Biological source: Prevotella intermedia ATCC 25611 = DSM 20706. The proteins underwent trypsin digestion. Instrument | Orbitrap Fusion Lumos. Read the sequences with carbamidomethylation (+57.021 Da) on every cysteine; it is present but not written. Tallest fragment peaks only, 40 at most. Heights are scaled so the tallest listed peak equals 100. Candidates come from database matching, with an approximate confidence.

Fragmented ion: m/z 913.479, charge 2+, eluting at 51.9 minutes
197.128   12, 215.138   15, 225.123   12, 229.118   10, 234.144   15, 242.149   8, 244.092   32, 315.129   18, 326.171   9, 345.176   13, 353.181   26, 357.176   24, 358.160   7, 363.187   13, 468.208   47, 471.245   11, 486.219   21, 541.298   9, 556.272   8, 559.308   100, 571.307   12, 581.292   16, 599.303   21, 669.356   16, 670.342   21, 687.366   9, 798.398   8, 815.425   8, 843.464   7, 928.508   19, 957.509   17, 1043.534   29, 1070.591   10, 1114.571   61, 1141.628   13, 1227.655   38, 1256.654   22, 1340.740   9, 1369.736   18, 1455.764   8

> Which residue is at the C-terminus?
K = lysine.

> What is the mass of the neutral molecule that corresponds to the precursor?
First m/z − 1.00728, then × 2: 1824.943 Da.

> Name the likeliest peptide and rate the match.
ELQDLIADLQQPVESK (confident)

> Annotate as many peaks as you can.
{"197.128": "PV internal", "215.138": "a2", "225.123": "b2-H2O", "229.118": "DL internal", "234.144": "y2", "242.149": "LQ internal", "244.092": "QD internal", "326.171": "PVE internal", "345.176": "y3-H2O", "353.181": "b3-H2O", "357.176": "LQD internal", "363.187": "y3", "468.208": "b4-H2O", "486.219": "b4", "541.298": "y5-H2O", "559.308": "y5", "571.307": "a5", "581.292": "b5-H2O", "599.303": "b5", "669.356": "y6-H2O", "670.342": "y6-NH3", "687.366": "y6", "798.398": "y7-NH3", "815.425": "y7", "928.508": "y8", "1043.534": "y9", "1114.571": "y10", "1227.655": "y11", "1340.740": "y12", "1455.764": "y13"}